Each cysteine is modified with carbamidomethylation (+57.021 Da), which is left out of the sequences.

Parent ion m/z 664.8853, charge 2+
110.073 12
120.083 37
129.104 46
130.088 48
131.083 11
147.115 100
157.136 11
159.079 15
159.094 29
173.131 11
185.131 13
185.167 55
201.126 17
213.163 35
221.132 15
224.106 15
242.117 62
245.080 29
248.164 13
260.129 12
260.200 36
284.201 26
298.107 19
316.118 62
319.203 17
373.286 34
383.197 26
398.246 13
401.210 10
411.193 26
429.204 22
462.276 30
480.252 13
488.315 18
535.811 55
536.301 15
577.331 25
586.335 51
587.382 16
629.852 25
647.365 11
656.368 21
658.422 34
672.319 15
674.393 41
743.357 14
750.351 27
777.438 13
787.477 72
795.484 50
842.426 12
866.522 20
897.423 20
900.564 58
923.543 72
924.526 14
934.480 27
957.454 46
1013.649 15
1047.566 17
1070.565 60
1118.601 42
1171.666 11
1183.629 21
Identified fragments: 147.115 (y1) | 248.164 (y2) | 319.203 (y3) | 674.393 (y6) | 787.477 (y7) | 900.564 (y8) | 1013.649 (y9) | 245.080 (b2) | 316.118 (b3) | 429.204 (b4) | 129.104 (y1-H2O) | 130.088 (y1-NH3) | 298.107 (b3-H2O) | 411.193 (b4-H2O) | 401.210 (a4) | 656.368 (parent-NH3²⁺)
Sequences that fit:
1. EDALLLNQLATK (prob. 0.99)
Mods: none | Elemental formula: C58H101N15O20 | Theoretical neutral mass: 1327.7347 Da | Order not fixed by the main ion series: E1-D2, N7-L9

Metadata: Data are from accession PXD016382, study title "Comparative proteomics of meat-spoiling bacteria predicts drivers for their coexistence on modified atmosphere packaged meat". Experimental condition: material: bacterial cells; medium: meat simulation medium; time: exponential growth phase. The protein sample was treated with trypsin for digestion. Data were collected with HCD fragmentation on Q Exactive HF-X.